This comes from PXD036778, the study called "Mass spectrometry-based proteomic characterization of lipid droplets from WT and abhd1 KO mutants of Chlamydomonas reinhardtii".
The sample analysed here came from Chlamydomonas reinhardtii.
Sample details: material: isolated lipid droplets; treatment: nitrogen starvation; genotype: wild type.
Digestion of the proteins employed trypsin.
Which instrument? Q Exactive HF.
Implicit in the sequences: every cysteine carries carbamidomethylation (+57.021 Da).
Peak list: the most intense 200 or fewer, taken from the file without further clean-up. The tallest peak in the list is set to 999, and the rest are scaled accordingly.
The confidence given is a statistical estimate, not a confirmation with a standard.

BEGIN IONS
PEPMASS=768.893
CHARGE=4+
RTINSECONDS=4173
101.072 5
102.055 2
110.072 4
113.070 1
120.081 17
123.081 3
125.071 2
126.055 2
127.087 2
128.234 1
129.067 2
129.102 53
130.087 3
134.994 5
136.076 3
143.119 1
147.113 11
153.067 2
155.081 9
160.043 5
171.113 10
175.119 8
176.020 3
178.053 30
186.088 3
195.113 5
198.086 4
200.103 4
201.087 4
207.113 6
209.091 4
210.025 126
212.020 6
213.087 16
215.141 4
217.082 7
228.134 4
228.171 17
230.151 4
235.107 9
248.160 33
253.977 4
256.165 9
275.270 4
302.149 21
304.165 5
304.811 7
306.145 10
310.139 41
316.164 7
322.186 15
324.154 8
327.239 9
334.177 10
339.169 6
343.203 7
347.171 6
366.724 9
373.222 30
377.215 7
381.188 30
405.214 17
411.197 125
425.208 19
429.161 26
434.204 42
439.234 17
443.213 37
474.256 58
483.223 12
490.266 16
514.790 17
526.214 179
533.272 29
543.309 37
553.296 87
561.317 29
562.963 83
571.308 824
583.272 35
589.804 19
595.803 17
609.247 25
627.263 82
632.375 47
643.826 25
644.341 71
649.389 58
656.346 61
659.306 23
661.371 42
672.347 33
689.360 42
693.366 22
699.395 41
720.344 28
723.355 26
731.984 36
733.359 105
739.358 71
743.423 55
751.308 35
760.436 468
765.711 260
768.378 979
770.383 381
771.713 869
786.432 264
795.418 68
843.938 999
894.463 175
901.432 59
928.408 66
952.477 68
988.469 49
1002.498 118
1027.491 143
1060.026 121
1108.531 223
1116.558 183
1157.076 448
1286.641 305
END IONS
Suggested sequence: VKVSFAQPPDTDTPGFVEENKSKPPETK
Posterior probability: 0.99
Alternative assignments: none close
Modifications: none | Elemental formula: C137H214N34O46 | Calculated mass: 3071.5451 Da | Explained intensity: 60% | Backbone bonds with an ion: 19 of 27 | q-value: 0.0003 | Taxon: Chlamydomonas reinhardtii
Peak identities:
101.072,immonium Q
102.055,immonium E
120.081,immonium F
127.087,internal PG-CO
129.102,y1-H2O+
130.087,y1-NH3+
147.113,y1+
155.081,internal PG
195.113,internal PP
200.103,internal AQ
207.113,internal SF-CO
213.087,internal PD
217.082,internal DT
228.171,b2+
230.151,y2-H2O+
235.107,internal SF
248.160,y2+
302.149,internal PGF
304.165,internal GFV
306.145,internal SFA
310.139,internal PPD
316.164,internal VSF-H2O
324.154,internal PPE
327.239,b3+
334.177,internal VSF
347.171,internal FAQ
405.214,internal VSFA
429.161,internal PDTD
434.204,internal SFAQ
474.256,y4+
514.790,y9++
526.214,internal PPDTD
553.296,y5-H2O+
562.963,y15+++
571.308,y5+
627.263,internal PPDTDT
632.375,b6+
643.826,y11++
659.306,internal PGFVEE
693.366,y12++
699.395,y6+
739.358,y20+++
760.436,b7+
771.713,y21+++
786.432,y7+
795.418,y14++
843.938,y15++
894.463,y16++
1002.498,y18++
1060.026,y19++
1108.531,y20++
1157.076,y21++